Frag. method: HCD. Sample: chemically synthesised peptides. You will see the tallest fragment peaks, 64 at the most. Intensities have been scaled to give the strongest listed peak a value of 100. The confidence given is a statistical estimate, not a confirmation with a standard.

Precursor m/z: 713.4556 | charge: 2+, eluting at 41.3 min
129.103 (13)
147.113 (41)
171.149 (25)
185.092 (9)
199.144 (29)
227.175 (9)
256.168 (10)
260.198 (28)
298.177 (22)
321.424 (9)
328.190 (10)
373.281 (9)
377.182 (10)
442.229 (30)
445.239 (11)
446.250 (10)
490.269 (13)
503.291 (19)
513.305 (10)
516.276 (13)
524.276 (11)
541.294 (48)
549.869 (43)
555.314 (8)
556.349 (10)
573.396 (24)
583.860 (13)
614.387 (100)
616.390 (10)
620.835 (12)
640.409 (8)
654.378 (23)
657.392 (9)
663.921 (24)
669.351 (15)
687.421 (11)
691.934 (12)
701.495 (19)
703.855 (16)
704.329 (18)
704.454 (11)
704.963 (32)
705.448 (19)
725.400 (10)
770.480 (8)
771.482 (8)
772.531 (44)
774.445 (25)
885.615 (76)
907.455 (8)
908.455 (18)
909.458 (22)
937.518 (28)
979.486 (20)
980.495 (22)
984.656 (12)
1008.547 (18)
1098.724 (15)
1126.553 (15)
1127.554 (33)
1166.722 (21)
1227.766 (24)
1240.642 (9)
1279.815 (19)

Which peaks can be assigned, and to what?
129.103 is y1-H2O, 147.113 is y1, 171.149 is a2, 199.144 is b2, 227.175 is int(LL), 260.198 is y2, 328.190 is b3, 373.281 is y3, 442.229 is b4, 513.305 is a5, 524.276 is b5-NH3, 541.294 is b5, 549.869 is y10++, 573.396 is y5, 583.860 is b11++, 614.387 is y11++, 640.409 is b12++, 654.378 is b6, 663.921 is y12++, 701.495 is y6, 704.454 is prec-H2O++, 772.531 is y7, 885.615 is y8, 1098.724 is y10, 1166.722 is b11, 1227.766 is y11, 1279.815 is b12

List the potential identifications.
VVENVIAKSLLIK (99%)

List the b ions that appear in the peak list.
b2, b3, b4, b5, b6, b11 and b12.